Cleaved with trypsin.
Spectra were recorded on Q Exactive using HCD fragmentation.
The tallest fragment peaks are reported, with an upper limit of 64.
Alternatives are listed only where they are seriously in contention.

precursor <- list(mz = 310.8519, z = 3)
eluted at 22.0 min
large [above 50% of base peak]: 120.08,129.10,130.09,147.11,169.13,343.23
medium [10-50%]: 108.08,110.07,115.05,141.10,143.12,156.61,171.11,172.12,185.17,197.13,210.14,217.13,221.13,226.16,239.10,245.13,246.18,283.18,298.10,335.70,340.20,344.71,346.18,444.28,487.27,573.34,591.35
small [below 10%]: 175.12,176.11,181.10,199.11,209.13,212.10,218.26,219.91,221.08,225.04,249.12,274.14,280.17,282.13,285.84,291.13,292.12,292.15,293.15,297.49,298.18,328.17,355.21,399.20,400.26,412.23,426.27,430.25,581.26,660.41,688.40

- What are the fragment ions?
  147.11	y1
246.18	y2
343.23	y3
172.12	y3++
444.28	y4
591.35	y5
688.40	y6
344.71	y6++
340.20	b2
487.27	b3
129.10	y1-H2O
130.09	y1-NH3
426.27	y4-H2O
573.34	y5-H2O
335.70	y6-H2O++
169.13	int PV-CO
171.11	int TP-CO
181.10	int TP-H2O
197.13	int PV
199.11	int TP
217.13	int PF-CO
221.13	int FT-CO
245.13	int PF
249.12	int FT
280.17	int TPV-H2O
298.18	int TPV
328.17	int PFT-H2O
346.18	int PFT
120.08	imm(F)

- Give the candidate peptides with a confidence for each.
    K(gg)PFTPVK, firm

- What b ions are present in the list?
  b2 and b3.